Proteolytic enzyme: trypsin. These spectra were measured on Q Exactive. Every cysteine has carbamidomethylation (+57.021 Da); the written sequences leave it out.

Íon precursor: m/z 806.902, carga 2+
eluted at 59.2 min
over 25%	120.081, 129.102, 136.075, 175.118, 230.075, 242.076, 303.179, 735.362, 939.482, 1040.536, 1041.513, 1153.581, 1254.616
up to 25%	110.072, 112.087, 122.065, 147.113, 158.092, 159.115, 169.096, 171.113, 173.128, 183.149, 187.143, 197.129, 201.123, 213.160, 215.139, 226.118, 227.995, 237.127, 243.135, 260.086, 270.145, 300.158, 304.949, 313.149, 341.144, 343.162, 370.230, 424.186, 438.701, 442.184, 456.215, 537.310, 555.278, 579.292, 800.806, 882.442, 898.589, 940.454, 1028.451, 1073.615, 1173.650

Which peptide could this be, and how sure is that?
GDSVTITGFGVFEQR (0.99)

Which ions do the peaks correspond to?
y9 = 1040.536 | y1 = 175.118 | y8 = 939.482 | imm(F) = 120.081 | y10 = 1153.581 | y2 = 303.179 | b3-H2O = 242.076 | TI-CO internal = 187.143 | b3 = 260.086 | y7 = 882.442 | VT internal = 201.123 | TI-H2O internal = 197.129 | b4-H2O = 341.144 | VT-CO internal = 173.128 | y4 = 579.292 | y1-NH3 = 158.092 | TI internal = 215.139 | imm(R-NH3) = 112.087 | b6-H2O = 555.278

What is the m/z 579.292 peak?
The peak at m/z 579.292 is the ion y4, which here means the last 4 residues (FEQR), charge 1+.

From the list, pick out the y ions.
y1, y2, y4, y7, y8, y9 and y10.

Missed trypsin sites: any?
It has none.

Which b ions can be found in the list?
b3.